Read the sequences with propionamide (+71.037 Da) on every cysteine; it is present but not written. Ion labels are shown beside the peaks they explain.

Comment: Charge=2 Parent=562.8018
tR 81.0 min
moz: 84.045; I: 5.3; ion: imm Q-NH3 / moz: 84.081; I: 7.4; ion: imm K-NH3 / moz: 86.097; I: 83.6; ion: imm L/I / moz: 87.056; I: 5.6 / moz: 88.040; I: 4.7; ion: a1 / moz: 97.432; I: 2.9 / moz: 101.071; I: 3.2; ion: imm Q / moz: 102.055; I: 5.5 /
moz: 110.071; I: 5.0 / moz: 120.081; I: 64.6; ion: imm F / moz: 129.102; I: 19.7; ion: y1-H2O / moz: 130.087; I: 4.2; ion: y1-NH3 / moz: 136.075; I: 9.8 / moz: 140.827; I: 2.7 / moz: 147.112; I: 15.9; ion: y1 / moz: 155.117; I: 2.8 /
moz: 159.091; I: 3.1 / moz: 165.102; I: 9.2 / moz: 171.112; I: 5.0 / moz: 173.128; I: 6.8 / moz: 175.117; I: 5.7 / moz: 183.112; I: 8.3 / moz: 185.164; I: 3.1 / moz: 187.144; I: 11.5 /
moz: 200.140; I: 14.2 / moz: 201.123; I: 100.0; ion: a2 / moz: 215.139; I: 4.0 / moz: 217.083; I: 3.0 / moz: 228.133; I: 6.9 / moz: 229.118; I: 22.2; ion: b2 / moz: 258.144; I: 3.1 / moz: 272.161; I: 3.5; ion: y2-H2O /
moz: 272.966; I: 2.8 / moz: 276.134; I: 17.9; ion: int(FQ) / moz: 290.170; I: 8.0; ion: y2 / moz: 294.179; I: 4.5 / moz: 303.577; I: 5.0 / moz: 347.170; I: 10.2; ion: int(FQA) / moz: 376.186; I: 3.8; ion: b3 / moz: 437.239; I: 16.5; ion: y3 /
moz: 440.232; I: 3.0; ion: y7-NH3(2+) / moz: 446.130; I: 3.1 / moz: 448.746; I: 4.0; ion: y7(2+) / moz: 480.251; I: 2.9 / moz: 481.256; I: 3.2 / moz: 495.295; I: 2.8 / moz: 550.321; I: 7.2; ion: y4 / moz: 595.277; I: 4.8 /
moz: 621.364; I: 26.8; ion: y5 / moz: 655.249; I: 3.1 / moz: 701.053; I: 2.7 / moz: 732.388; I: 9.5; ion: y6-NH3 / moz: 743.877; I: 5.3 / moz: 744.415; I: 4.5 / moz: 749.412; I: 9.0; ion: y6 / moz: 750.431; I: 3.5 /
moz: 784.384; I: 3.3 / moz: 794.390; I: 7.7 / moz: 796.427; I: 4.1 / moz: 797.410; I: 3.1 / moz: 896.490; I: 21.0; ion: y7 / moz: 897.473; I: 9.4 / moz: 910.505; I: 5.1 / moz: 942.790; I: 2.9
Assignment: DIFQAIFE[Methyl]K (confidence 0.90)
Mods: methylation on E8; Chemical formula: C54H81N11O15; Error: -2.1 ppm; Matched intensity: 70%; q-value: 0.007; Species: Bos taurus; Order taken from the database: D1-I2

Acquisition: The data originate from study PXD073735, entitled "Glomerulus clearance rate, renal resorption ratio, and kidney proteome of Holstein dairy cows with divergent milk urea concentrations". This one is from Bos taurus. Experimental condition: strain: German Holstein; material: kidney cortex and medulla; medium: total mixed ration, 15% crude protein. The proteins had been digested by trypsin. The peptides were measured on Q Exactive HF.